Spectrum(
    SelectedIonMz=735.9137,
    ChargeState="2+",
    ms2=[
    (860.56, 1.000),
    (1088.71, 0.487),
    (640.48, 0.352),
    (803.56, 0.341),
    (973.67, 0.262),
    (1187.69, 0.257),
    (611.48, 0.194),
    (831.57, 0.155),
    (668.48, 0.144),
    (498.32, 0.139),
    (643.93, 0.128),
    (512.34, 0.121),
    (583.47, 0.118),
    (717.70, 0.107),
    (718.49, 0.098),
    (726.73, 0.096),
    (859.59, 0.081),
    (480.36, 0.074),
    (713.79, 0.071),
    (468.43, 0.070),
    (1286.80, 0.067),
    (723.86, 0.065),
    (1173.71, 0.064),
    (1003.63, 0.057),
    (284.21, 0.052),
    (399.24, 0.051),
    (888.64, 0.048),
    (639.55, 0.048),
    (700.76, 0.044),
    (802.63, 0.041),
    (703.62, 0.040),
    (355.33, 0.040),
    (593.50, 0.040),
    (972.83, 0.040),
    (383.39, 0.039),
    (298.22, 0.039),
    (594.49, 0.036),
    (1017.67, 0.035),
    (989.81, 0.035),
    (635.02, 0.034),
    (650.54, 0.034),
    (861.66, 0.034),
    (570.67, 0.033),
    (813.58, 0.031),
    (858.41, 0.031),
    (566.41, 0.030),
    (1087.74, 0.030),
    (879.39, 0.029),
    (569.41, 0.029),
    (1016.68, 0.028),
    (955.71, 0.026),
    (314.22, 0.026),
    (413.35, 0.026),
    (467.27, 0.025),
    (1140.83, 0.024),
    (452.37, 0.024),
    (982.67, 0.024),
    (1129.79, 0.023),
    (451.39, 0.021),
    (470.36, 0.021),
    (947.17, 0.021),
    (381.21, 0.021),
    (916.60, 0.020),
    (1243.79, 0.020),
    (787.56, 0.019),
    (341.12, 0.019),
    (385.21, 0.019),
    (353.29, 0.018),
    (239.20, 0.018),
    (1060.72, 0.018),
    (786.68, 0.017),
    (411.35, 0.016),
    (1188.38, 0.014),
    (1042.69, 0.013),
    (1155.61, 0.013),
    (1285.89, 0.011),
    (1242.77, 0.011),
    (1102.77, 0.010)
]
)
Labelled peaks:
284.21  b3
298.22  y2
355.33  a4
383.39  b4
411.35  y3
451.39  y4-NH3
468.43  y4
470.36  a5
480.36  b5-H2O
498.32  b5
566.41  y5-NH3
583.47  y5
593.50  b6-H2O
611.48  b6
640.48  y6
643.93  y12^2
650.54  b7-H2O
668.48  b7
726.73  precursor-H2O^2
803.56  y7
813.58  b8-H2O
831.57  b8
860.56  y8
861.66  y8 iso1
888.64  b9
955.71  y9-H2O
973.67  y9
1003.63  b10
1060.72  b11
1088.71  y10
1173.71  b12
1187.69  y11
Peptide candidates:
1. LAVVDIGYGDGILR[Label:13C(6)15N(4)] (confidence 0.99)
Mods: a heavy SILAC label on R14
Chemical formula: C60[13C]6H109N13[15N]4O20
Calculated monoisotopic mass: 1469.8117 Da
Matched intensity: 73%
Backbone bonds with an ion: 11 of 13
Source protein: Alanine racemase 2 (alr2, P63482)
Taxon: Staphylococcus aureus
Measured neutral mass: 1469.813 Da
Residues the ladder does not order: L1-A2, L13-R14

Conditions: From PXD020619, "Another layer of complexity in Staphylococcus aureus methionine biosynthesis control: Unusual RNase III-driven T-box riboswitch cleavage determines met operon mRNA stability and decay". Sample species: Staphylococcus aureus subsp. aureus str. Newman. Sample conditions: strain: Newman; material: cells; medium: chemically defined medium without methionine; treatment: methionine addition after methionine deprivation; dose: 10 mM methionine. Proteins were proteolysed with trypsin. MS2 resolution: low (0.5 m/z tolerance).